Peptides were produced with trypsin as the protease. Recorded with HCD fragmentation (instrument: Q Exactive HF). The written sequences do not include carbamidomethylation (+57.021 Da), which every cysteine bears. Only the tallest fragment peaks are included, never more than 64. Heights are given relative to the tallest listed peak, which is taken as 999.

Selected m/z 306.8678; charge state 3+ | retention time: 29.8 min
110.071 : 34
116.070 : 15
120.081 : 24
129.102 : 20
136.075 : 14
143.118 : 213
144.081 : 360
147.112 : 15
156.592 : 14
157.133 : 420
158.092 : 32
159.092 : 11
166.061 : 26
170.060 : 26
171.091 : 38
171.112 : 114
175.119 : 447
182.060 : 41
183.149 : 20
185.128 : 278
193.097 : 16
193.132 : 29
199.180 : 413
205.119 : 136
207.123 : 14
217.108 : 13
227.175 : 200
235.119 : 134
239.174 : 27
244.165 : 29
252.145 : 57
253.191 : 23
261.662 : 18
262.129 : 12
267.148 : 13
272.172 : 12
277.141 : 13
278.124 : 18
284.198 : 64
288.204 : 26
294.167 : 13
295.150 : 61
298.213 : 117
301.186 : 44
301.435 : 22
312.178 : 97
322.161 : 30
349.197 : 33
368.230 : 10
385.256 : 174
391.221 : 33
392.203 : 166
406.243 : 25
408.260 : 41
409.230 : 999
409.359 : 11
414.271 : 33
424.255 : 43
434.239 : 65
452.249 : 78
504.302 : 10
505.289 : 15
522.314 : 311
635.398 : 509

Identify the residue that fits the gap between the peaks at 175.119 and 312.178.
Subtraction gives 137.059, which matches the residue mass of histidine (H) (137.059).

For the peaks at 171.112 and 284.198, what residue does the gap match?
The gap equals 113.086 and corresponds to leucine or isoleucine (L/I), which has a residue mass of 113.084.

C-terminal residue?
Arginine (R)

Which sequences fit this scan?
VAILIPHR
Est. probability: 0.99
Runners-up: none close

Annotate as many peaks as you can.
110.071: imm. H; 143.118: a2; 156.592: y2++; 157.133: int. AI-CO; 158.092: y1-NH3; 171.112: b2; 175.119: y1; 185.128: int. AI; 199.180: int. IL-CO; 205.119: y3++; 207.123: int. PH-CO; 227.175: int. IL; 235.119: int. PH; 261.662: y4++; 284.198: b3; 294.167: y2-H2O; 295.150: y2-NH3; 298.213: int. AIL; 312.178: y2; 391.221: y3-H2O; 392.203: y3-NH3; 409.230: y3; 504.302: y4-H2O; 505.289: y4-NH3; 522.314: y4; 635.398: y5

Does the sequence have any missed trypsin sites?
Count: 0.